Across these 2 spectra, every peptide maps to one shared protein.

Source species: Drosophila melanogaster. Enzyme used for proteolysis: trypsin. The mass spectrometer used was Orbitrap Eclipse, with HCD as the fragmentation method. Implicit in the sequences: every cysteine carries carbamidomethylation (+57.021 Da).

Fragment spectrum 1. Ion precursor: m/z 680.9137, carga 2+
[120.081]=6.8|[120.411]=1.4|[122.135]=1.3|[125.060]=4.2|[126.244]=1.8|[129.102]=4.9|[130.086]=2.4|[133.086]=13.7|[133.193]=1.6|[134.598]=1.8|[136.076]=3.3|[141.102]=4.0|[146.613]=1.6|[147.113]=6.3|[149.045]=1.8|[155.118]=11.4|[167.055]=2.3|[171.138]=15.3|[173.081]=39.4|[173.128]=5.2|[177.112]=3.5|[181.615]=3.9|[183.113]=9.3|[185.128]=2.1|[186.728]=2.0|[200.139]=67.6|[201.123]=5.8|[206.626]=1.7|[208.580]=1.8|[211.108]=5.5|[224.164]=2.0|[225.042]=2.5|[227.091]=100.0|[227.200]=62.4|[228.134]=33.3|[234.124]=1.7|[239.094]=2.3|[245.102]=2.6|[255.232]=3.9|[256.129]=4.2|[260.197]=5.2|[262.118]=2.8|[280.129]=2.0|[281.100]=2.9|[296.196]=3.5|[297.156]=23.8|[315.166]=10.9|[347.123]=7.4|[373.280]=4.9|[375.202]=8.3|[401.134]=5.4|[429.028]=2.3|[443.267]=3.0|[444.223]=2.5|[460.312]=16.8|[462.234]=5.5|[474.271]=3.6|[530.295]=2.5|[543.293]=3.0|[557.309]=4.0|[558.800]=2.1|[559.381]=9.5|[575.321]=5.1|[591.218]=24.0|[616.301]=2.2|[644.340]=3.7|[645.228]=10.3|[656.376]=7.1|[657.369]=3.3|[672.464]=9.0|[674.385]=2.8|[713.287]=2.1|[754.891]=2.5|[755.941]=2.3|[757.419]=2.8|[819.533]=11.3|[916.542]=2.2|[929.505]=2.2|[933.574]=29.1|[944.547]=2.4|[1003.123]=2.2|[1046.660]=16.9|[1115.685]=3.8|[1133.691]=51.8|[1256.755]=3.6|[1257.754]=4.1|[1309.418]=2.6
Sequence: NLSINFLVSLLK (99%)
Assignments: immonium F = 120.081; y1-18 = 129.102; y1-17 = 130.086; y1 = 147.113; int(LS-28) = 173.128; int(LS-18) = 183.113; a2 = 200.139; int(LS) = 201.123; b2-17 = 211.108; b2 = 228.134; int(NF-28) = 234.124; y2 = 260.197; int(NF) = 262.118; b3-18 = 297.156; b3 = 315.166; y3 = 373.280; int(INF) = 375.202; y4 = 460.312; int(SINF) = 462.234; int(NFLV) = 474.271; y5 = 559.381; y6 = 672.464; y7 = 819.533; y8-17 = 916.542; y8 = 933.574; y9 = 1046.660; y10-18 = 1115.685; y10 = 1133.691

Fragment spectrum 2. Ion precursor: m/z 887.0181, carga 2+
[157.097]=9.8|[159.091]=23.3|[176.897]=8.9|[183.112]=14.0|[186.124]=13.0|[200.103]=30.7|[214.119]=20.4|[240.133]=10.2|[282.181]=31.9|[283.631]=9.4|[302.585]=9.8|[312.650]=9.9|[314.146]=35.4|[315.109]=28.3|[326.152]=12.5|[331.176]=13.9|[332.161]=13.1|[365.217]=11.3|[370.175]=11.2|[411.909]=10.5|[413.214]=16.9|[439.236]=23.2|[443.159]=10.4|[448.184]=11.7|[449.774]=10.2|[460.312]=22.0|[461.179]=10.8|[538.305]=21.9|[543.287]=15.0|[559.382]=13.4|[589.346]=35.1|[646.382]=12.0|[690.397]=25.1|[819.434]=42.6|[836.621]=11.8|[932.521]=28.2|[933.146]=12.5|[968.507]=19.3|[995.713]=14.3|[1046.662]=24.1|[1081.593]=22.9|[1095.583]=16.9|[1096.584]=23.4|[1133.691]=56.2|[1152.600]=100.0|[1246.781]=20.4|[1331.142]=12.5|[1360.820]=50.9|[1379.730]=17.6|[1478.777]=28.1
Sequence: AQNVNLSINFLVSLLK (99%)
Assignments: b2 = 200.103; b3 = 314.146; b4 = 413.214; y4 = 460.312; y5 = 559.382; y9 = 1046.662; y10 = 1133.691; y11 = 1246.781; y12 = 1360.820

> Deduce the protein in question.
Large ribosomal subunit protein uL1 (RpL10Ab, Q9VTP4).

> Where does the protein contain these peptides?
AQNVNLSINFLVSLLK (180-195), NLSINFLVSLLK (184-195).

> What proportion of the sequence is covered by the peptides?
16 of its 217 residues (7%).